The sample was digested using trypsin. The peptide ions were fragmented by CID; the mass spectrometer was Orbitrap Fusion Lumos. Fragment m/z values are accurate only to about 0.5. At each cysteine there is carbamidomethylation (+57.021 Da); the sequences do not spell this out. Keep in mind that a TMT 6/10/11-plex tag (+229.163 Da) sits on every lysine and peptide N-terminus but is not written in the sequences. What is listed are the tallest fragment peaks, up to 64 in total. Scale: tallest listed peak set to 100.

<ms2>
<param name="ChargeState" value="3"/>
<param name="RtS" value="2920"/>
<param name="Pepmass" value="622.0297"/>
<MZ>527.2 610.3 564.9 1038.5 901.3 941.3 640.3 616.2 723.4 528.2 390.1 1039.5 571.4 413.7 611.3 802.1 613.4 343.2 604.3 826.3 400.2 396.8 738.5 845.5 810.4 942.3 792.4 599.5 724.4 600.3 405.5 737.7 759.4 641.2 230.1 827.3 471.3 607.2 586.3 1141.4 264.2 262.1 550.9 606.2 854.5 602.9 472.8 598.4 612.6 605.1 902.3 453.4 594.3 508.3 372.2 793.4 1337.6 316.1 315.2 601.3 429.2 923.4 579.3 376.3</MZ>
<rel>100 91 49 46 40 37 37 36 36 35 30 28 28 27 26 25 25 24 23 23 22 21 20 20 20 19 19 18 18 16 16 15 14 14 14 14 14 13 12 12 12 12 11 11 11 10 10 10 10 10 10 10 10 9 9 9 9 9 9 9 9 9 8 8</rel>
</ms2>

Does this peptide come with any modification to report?
None.

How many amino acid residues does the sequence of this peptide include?
The peptide has 14 residues.

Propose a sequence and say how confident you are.
GIPILSLDWLHQSR
Estimated probability: 0.99

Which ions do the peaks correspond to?
* 262.1 = y2
* 390.1 = y3
* 527.2 = y4
* 264.2 = y4²⁺
* 640.3 = y5
* 826.3 = y6
* 413.7 = y6²⁺
* 941.3 = y7
* 471.3 = y7²⁺
* 1141.4 = y9
* 571.4 = y9²⁺
* 400.2 = b2
* 610.3 = b4
* 723.4 = b5
* 810.4 = b6
* 1038.5 = b8
* 1337.6 = b10
* 802.1 = b12²⁺
* 845.5 = b13²⁺
* 792.4 = b6-H2O
* 453.4 = b7-H2O²⁺
* 372.2 = a2
* 923.4 = y7-H2O or b7
* 616.2 = precursor-H2O³⁺
* 528.2 = y4 isotope
* 611.3 = b4 isotope
* 641.2 = y5 isotope
* 724.4 = b5 isotope
* 793.4 = b6-H2O isotope
* 827.3 = y6 isotope
* 942.3 = y7 isotope
* 1039.5 = b8 isotope

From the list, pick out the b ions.
b2, b4, b5, b6, b8, b10, b12 and b13.

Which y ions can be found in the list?
y2, y3, y4, y5, y6, y7 and y9.

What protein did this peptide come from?
Mediator of DNA damage checkpoint protein 1 (MDC1, Q14676), residues 1944 to 1957.

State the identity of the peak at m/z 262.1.
The peak at m/z 262.1 is the ion y2, which here means the last 2 residues (SR), charge 1+.